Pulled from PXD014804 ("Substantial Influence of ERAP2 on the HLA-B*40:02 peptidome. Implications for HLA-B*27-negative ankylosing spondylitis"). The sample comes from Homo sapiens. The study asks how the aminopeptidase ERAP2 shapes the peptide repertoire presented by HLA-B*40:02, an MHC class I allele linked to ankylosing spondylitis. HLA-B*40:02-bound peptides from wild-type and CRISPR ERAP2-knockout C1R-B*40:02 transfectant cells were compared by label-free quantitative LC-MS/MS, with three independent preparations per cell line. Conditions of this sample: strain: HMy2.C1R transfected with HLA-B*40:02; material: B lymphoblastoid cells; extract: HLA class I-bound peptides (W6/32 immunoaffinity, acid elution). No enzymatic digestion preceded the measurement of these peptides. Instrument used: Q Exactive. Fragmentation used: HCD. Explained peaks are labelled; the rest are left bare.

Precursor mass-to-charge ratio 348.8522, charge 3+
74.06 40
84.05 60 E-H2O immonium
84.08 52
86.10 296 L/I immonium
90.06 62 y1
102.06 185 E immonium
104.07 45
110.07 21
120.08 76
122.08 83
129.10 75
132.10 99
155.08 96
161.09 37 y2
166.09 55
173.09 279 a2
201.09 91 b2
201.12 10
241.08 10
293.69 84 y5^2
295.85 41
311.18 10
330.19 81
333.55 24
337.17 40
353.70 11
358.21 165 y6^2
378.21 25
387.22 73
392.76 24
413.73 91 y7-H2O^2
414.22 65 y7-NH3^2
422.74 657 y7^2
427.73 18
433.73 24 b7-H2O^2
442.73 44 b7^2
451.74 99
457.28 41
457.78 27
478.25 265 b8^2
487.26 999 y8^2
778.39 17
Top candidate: AEEERRIAA, probability 0.99
Modified residues: none; Formula: C42H73N15O16; From protein: ATP synthase F(0) complex subunit e, mitochondrial (ATP5ME, P56385); Species: Homo sapiens